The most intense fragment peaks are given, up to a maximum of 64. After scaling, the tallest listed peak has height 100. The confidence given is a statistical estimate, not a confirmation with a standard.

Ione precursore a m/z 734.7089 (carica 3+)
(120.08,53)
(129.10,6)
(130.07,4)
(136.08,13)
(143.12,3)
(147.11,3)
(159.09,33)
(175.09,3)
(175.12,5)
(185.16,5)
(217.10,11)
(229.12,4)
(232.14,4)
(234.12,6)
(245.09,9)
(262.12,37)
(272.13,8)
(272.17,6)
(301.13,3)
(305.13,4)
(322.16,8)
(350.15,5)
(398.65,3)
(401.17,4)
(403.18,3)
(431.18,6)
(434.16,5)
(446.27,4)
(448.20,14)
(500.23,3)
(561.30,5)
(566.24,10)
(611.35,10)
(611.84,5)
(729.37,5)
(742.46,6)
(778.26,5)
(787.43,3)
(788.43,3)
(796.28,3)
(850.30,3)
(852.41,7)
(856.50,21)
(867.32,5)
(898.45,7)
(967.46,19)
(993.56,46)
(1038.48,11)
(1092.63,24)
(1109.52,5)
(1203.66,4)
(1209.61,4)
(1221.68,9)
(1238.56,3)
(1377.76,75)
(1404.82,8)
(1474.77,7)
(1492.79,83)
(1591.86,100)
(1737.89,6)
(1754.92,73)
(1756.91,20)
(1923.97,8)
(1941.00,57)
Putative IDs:
- FNWYVDGVEVHNAK(+42.01)TKPR (confidence 0.50)
- FNWYVDGVEVHNAKTK(+42.01)PR (confidence 0.35)
Too few site-determining ions to place the modification firmly.
Precursor neutral mass: 2201.105 Da
Peaks accounted for (first sequence): y14+ = 1591.86 | y13+ = 1492.79 | y12+ = 1377.76 | y15+ = 1754.92 | y16+ = 1941.00 | imm(F) = 120.08 | y8+ = 993.56 | b2+ = 262.12 | imm(W) = 159.09 | y9+ = 1092.63 | y7+ = 856.50 | b3+ = 448.20 | imm(Y) = 136.08 | b2-NH3+ = 245.09 | y10+ = 1221.68 | int. WY-CO = 322.16 | y16-NH3+ = 1923.97 | y13-H2O+ = 1474.77 | y2+ = 272.17 | y15-NH3+ = 1737.89 | a2+ = 234.12 | y6+ = 742.46 | b3-NH3+ = 431.18 | int. WY = 350.15 | y1+ = 175.12 | int. VE = 229.12 | int. DGVE = 401.17 | y10-H2O+ = 1203.66 | int. NW = 301.13 | y14-H2O++ = 787.43 | imm(K(ac)) = 143.12

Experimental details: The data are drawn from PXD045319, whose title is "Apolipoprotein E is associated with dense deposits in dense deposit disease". The sample is from Homo sapiens. Sample conditions: material: laser-microdissected glomeruli (FFPE kidney biopsy). The peptides come from proteins digested with trypsin.